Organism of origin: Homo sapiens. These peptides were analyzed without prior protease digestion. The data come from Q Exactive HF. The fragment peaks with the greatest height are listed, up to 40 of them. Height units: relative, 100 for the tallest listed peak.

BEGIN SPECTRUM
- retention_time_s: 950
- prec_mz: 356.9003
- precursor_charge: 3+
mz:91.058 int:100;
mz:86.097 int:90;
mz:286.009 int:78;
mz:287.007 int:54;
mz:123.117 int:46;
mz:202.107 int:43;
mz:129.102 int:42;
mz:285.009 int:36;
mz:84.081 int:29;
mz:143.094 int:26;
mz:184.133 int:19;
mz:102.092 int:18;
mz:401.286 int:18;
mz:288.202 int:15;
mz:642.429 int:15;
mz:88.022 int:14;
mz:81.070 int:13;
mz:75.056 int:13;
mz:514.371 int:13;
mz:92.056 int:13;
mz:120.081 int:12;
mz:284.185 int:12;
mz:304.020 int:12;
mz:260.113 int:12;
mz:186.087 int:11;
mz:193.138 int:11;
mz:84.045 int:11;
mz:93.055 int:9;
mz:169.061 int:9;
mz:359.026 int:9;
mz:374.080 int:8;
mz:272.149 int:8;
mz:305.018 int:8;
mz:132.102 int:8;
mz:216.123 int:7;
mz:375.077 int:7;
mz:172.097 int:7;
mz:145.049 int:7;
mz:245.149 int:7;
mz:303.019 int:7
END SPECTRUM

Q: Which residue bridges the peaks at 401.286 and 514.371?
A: The match is leucine or isoleucine (L/I): gap 113.085, residue mass 113.084.

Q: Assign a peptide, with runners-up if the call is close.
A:
- GQIKQIIRI (good)
- ANLKQIRLI (speculative)
Another sequence also explains some of the peaks.

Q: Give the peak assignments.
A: 86.097 [L/I immonium] | 84.081 [K-NH3 immonium] | 401.286 [y3] | 288.202 [y2] | 642.429 [y5] | 514.371 [y4] | 186.087 [b2] | 84.045 [Q-NH3 immonium] | 169.061 [b2-NH3] | 132.102 [y1]